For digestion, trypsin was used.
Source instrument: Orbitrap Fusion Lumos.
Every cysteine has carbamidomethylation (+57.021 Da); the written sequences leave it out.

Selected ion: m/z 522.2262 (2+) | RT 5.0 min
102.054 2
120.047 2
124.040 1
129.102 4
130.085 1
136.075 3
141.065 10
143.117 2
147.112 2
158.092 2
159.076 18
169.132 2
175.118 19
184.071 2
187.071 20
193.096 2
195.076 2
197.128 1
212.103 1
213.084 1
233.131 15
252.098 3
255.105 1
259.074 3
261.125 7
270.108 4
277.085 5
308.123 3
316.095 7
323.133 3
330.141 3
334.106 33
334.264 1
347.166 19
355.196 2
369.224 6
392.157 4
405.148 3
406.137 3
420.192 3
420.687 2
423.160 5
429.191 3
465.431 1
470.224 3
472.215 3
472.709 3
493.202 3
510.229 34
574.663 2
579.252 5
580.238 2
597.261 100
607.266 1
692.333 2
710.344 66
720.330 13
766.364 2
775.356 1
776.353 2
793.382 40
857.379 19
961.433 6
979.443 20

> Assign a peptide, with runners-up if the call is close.
GEM(ox)LSYGDR
How sure: 99%

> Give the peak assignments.
102.054: Imm-E, 136.075: Imm-Y, 158.092: y1-NH3, 159.076: a2, 175.118: y1, 187.071: b2, 233.131: int(M(ox)L-CO), 259.074: int(EM(ox)-H2O), 261.125: int(M(ox)L), 270.108: b3-CH4SO, 277.085: int(EM(ox)), 308.123: int(SYG), 316.095: b3-H2O, 330.141: y3-NH3, 334.106: b3, 347.166: y3, 420.192: y7-H2O^2, 429.191: y7^2, 470.224: b5-CH4SO, 493.202: y4-NH3, 510.229: y4, 579.252: y5-H2O, 580.238: y5-NH3, 597.261: y5, 692.333: y6-H2O, 710.344: y6, 793.382: y7-CH4SO, 857.379: y7

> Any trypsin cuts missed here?
There are none.

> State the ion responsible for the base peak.
The signal at m/z 597.261 corresponds to y5, namely the last 5 residues (SYGDR), charge 1+.